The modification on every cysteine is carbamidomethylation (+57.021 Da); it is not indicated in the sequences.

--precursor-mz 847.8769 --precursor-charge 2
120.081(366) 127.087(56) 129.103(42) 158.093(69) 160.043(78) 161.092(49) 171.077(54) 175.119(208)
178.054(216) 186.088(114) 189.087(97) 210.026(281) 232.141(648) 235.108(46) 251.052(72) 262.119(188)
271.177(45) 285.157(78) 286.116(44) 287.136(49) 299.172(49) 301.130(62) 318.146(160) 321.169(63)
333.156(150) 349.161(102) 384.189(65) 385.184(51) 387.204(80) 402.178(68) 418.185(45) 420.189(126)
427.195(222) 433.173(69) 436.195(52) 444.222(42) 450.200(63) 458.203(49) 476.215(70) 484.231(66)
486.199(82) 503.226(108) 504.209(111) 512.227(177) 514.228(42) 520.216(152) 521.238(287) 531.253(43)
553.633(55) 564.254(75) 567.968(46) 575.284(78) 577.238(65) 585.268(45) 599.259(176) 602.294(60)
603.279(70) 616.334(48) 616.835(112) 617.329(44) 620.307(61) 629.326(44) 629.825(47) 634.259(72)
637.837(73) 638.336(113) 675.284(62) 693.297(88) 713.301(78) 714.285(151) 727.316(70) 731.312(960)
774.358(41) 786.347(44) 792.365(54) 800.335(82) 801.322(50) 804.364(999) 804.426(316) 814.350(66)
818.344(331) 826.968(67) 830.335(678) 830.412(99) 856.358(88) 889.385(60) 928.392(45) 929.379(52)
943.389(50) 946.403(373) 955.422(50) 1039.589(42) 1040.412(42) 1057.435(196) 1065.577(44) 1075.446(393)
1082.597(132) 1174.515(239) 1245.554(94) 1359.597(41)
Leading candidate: TSFNAVEGASPGGHYSN 99%
Calculated monoisotopic mass: 1693.7332 Da
Explained intensity: 45%
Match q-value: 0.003
Species: Candidatus Nitrospira
Precursor neutral mass: 1693.739 Da
Annotation:
  731.312 y7+
  1075.446 y11+
  946.403 y10+
  120.081 F immonium
  818.344 y8+
  521.238 b5+
  1174.515 y12+
  1057.435 y11-H2O+
  512.227 internal PGGHY
  599.259 internal PGGHYS
  318.146 b3-H2O+
  520.216 y4+
  714.285 y7-NH3+
  333.156 internal FNA
  420.189 internal SFNA
  504.209 b5-NH3+
  503.226 b5-H2O+
  349.161 internal PGGH
  189.087 b2+
  1245.554 y13+
  800.335 y8-H2O+
  713.301 y7-H2O+
  285.157 internal NAV
  634.259 y6+
  603.279 b6-NH3+
  433.173 b4-NH3+
  577.238 y5+
  450.200 b4+
  620.307 b6+
  602.294 b6-H2O+
  889.385 y9+
  171.077 b2-H2O+
  929.379 y10-NH3+
  801.322 y8-NH3+
  161.092 a2+
  928.392 y10-H2O+
  1359.597 y14+

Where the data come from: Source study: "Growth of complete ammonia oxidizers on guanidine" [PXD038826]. The specimen is from Candidatus Nitrospira inopinata. Proteomics of the comammox bacterium Nitrospira inopinata grown on guanidine or ammonium as sole substrate. The design compares protein expression between the two substrate treatments, with replicate cultures. Digestion enzyme: trypsin. MS instrument: Q Exactive HF | fragmentation: HCD.